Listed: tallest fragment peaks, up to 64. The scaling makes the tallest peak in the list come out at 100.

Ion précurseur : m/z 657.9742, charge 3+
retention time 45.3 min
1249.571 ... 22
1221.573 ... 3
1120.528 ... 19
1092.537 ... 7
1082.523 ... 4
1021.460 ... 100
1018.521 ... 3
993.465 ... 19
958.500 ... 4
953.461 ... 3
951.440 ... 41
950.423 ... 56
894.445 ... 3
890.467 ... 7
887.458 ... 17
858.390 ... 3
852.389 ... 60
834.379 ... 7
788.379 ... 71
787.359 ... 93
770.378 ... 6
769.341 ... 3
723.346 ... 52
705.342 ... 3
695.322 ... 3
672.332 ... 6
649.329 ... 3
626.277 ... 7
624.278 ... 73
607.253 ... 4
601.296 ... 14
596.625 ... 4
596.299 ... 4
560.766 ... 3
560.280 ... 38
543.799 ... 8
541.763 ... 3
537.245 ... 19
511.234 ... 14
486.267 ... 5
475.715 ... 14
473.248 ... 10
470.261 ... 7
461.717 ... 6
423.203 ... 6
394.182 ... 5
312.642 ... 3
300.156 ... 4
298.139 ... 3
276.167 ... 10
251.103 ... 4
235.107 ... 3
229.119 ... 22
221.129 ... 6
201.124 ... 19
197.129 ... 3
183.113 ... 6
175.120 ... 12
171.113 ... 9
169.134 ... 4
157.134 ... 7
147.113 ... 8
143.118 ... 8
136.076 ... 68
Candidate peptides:
1. SRIEDADYAVEVSNM[Oxidation]TR	firm, 99%
PTMs: oxidation on M15
Elemental formula: C80H130N24O32S
Mass error: +0.2 ppm
Share of listed intensity explained: 78%
Bonds covered: 13 of 16
Neutral mass: 1970.901 Da
Annotation:
175.120: y1
276.167: y2
423.203: y3
537.245: y4
624.278: y5
312.642: y5^2+
723.346: y6
852.389: y7
486.267: b4
601.296: b5
672.332: b6
787.359: b7
394.182: b7^2+
950.423: b8
475.715: b8^2+
1021.460: b9
511.234: b9^2+
1120.528: b10
560.766: b10^2+
1249.571: b11
473.248: y4-CH4SO
560.280: y5-CH4SO
607.253: y5-NH3
705.342: y6-H2O
834.379: y7-H2O
887.458: y8-CH4SO
958.500: y9-CH4SO
769.341: b7-H2O
993.465: a9
1092.537: a10
1221.573: a11
143.118: int AV-CO
171.113: int AV
201.124: int VE-CO
229.119: int VE
235.107: int YA
300.156: int AVE
136.076: imm Y

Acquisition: Peptides were produced with trypsin as the protease. For these measurements the instrument was Q Exactive HF-X and fragmentation was done by HCD.